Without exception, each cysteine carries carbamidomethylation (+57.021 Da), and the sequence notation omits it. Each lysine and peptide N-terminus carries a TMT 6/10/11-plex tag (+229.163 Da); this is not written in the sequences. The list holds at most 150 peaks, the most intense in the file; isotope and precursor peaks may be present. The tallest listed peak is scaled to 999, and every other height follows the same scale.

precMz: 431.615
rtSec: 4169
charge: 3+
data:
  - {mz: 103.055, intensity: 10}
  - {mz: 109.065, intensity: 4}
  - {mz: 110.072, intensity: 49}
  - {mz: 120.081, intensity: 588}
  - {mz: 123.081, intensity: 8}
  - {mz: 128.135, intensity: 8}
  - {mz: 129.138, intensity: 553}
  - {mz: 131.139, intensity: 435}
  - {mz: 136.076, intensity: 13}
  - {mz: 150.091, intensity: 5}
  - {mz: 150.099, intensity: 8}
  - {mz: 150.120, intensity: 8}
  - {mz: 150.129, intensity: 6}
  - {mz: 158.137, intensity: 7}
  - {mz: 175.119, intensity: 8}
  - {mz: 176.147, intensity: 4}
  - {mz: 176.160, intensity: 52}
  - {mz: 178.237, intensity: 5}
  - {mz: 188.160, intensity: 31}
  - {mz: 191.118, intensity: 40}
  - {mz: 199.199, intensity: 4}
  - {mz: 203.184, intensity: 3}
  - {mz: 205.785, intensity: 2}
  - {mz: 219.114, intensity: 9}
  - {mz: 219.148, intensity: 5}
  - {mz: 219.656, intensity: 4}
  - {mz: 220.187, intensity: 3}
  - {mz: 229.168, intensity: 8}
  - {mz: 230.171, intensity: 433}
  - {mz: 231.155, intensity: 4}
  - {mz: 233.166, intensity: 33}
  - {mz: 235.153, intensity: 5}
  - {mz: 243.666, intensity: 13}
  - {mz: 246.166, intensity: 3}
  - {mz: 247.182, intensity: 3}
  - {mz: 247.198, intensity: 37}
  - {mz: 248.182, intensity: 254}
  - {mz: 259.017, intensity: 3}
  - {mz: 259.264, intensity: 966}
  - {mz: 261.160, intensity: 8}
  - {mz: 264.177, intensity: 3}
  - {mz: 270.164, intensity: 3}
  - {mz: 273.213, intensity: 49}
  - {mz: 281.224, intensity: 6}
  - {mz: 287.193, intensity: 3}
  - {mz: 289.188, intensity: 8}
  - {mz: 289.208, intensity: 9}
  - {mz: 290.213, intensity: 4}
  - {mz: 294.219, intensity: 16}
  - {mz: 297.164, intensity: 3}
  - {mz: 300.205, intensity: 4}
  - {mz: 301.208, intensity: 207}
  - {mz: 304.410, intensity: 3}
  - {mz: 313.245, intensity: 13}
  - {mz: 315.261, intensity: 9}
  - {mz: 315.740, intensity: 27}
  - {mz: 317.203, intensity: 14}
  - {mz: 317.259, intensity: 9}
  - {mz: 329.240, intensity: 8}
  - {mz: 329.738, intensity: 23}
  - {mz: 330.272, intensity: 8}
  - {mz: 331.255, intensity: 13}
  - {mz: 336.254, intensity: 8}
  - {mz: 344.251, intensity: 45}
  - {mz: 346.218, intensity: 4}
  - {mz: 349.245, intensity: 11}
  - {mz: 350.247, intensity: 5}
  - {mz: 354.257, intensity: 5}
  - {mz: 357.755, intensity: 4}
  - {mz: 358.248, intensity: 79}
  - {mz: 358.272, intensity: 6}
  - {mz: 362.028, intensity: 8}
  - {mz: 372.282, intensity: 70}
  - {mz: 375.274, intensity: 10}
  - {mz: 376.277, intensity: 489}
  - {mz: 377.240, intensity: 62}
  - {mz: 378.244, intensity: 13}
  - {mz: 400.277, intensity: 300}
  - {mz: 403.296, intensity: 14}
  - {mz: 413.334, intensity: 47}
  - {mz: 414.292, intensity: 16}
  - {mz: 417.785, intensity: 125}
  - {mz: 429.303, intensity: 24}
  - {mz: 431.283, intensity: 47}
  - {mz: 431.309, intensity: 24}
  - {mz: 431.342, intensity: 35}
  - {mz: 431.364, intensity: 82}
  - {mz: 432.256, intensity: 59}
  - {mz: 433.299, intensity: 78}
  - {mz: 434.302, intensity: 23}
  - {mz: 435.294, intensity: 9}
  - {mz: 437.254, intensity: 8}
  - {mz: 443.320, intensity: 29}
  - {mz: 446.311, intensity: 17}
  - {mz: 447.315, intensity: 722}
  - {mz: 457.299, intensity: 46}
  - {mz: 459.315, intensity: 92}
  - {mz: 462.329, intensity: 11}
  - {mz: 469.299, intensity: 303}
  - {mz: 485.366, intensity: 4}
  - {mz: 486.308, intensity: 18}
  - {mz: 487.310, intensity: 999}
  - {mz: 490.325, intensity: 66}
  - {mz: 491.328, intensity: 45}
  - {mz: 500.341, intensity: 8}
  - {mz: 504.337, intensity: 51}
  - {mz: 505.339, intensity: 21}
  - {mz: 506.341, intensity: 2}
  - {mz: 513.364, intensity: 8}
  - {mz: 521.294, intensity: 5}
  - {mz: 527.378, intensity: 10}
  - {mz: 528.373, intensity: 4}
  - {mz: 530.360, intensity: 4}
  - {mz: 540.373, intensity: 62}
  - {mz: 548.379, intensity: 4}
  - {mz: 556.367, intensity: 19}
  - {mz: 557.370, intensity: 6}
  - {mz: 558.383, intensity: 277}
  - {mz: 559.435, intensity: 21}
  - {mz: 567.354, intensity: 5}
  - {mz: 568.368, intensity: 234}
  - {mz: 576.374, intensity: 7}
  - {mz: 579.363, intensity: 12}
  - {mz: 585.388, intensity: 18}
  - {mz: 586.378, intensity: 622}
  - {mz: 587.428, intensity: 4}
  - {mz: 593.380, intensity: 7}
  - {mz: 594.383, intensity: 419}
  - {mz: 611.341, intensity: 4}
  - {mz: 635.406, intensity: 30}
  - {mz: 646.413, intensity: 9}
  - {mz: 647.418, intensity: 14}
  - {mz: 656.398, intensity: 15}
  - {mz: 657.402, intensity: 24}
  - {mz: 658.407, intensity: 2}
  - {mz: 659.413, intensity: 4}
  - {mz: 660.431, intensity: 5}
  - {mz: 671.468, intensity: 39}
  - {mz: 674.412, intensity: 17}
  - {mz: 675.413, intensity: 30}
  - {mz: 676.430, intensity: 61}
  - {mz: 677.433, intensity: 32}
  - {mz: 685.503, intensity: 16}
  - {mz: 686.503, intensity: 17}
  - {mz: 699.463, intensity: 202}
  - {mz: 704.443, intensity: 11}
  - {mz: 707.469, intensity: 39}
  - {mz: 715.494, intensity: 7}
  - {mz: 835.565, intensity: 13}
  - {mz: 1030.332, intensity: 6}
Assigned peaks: 376.277 y1+ +K, 447.315 y2+ +A, 594.383 y3+ +F, 707.469 y4+ +L, 301.208 b1+ +A, 400.277 b2+ +V, 487.310 b3+ +S, 586.378 b4+ +V, 699.463 b5+ +L, 429.303 y2-H2O+, 576.374 y3-H2O+, 469.299 b3-H2O+, 568.368 b4-H2O+, 273.213 a1+, 372.282 a2+, 459.315 a3+, 558.383 a4+, 671.468 a5+, 191.118 internal FA-CO, 219.114 internal FA, 233.166 internal LF-CO, 261.160 internal LF, 120.081 imm. F, 230.171 intact tag, 128.135 tag reporter, 129.138 tag reporter, 131.139 tag reporter
Potential peptides:
* AVSVLFAK (confident, 99%)
Mods: only the fixed ones
Calculated monoisotopic mass: 1291.8270 Da
Intensity explained: 68%
Bond coverage: 7 of 7
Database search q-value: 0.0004
Stretches of unproven order: none

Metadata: Origin (species): Bacillus subtilis PY79. Experimental condition: strain: PY79; material: mature spores; extract: high pH reversed-phase peptide fraction; fraction: 8. Enzymatic digestion was performed using trypsin. Instrument | Orbitrap Fusion.